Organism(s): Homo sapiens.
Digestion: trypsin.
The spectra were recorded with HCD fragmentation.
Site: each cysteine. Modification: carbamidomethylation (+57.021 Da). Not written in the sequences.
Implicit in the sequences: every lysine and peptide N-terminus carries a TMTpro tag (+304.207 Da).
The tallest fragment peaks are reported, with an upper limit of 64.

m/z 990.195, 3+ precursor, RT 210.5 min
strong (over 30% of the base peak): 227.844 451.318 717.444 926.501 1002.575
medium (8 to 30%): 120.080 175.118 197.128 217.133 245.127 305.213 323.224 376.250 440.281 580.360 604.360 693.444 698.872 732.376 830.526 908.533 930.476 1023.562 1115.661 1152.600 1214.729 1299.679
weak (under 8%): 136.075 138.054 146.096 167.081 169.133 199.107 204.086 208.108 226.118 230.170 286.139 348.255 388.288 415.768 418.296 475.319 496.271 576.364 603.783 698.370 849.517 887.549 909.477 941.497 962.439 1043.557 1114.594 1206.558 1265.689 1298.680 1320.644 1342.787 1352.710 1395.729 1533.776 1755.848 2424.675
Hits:
1. AVELLGDIVQNCSLEDSQIEK [very high]
Calculated mass: 2967.5720 Da
Intensity explained: 45%
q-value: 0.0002
Protein: Cytochrome b-c1 complex subunit 1, mitochondrial (UQCRC1, P31930)
Observed mass: 2967.563 Da
Residues whose order the peaks leave open: N11-C12, S17-Q18
Fragment annotation: 286.139 is internal-LGD, 305.213 is intact tag, 348.255 is a1, 376.250 is b1, 451.318 is y1, 475.319 is b2, 576.364 is a3, 580.360 is y2, 604.360 is b3, 693.444 is y3, 717.444 is b4, 830.526 is b5, 887.549 is b6, 908.533 is y5, 1002.575 is b7, 1023.562 is y6, 1115.661 is b8, 1152.600 is y7, 1214.729 is b9, 1265.689 is y8, 1342.787 is b10, 1352.710 is y9